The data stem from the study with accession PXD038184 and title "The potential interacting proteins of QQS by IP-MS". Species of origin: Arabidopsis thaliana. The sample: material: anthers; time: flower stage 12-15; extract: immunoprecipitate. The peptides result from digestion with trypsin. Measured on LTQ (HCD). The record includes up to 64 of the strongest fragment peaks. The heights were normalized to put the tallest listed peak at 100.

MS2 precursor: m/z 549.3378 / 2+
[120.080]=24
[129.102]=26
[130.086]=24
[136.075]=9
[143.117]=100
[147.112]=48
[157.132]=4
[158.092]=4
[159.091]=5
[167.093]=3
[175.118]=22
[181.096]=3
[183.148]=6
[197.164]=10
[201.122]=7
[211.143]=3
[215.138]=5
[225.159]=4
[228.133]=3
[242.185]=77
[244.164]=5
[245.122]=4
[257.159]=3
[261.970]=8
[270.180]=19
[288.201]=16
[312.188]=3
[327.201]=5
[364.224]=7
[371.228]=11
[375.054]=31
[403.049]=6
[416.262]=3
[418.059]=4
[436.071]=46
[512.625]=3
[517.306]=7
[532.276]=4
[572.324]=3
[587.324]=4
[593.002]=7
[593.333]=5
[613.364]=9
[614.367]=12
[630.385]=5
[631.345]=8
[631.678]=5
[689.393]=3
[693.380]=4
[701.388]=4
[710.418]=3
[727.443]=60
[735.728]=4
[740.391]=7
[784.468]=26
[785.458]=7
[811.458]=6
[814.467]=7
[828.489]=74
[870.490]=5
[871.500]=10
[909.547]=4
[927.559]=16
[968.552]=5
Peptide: (cam)-LVTPLTLQR
Certainty: likely, 80%
Next best: other, unlikely, 20%
Fragment assignments:
ion	m/z
a1	143.117
y1-NH3	158.092
y1	175.118
int PL-CO	183.148
int VT	201.122
int PL	211.143
int LT	215.138
a2	242.185
b2	270.180
int TPL	312.188
y6++	364.224
b3	371.228
y3	416.262
y4	517.306
y5-NH3	613.364
y5	630.385
y6-NH3	710.418
y6	727.443
y7-NH3	811.458
y7	828.489
y8-H2O	909.547
y8	927.559